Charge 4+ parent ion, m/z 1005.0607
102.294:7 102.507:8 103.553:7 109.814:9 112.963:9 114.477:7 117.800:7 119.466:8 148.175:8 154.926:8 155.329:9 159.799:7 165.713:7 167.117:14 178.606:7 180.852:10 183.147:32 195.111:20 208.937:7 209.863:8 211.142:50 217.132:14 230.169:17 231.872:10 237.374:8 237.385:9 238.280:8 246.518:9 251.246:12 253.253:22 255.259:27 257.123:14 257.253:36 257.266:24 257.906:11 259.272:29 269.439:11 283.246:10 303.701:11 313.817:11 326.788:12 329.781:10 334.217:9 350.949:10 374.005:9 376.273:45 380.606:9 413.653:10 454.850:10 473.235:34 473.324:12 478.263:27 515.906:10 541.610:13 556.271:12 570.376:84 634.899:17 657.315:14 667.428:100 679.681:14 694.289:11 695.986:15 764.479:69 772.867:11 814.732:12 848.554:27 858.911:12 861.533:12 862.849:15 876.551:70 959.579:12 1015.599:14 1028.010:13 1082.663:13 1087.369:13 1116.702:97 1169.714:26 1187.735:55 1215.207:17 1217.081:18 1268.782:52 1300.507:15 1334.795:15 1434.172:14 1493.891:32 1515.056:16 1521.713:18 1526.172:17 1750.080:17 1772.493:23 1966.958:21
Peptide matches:
1. [TMT6plex]-TSTK[TMT6plex]PPVVPQPPLSTPFEANQQQQPPPPPPK[TMT6plex], probability 90%
Mods: a TMT 6/10/11-plex tag on the N-terminus, a TMT 6/10/11-plex tag on K4 and a TMT 6/10/11-plex tag on K31; Chemical formula: C176[13C]12H297N42[15N]3O51; Precursor error: -5.1 ppm; Explained intensity: 32%; Bonds covered: 10 of 30; Source protein: MICOS complex subunit MIC60 (MGAL_10B032260, A0A8B6F587); Protein positions: 20-50; Organism: Mytilus galloprovincialis; Termini: one end was not made by the enzyme; Order not shown by the fragments: T1-K4, P5-V7, P9-Q10, P11-P25
Assigned peaks:
* 667.43 = y4
* 570.38 = y3
* 876.55 = b4
* 764.48 = y5
* 1268.78 = b8
* 376.27 = y1
* 1493.89 = b10
* 848.55 = a4
* 1169.71 = b7
* 230.17 = cleaved tag
* 634.90 = b8 2+
* 473.32 = y2
* 861.53 = y6
* 334.22 = y4 2+

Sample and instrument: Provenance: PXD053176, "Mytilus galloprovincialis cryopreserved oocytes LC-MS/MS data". Sample organism: Mytilus galloprovincialis. Recorded for this sample: material: oocytes; multiplexed conditions: seawater control, DMSO 1.5 M, ethylene glycol 1.5 M, each cryoprotectant with flash freezing or monitored slow freezing; fraction: 7. Digestion enzyme: trypsin. Tandem mass spectra were obtained on LTQ Orbitrap Elite.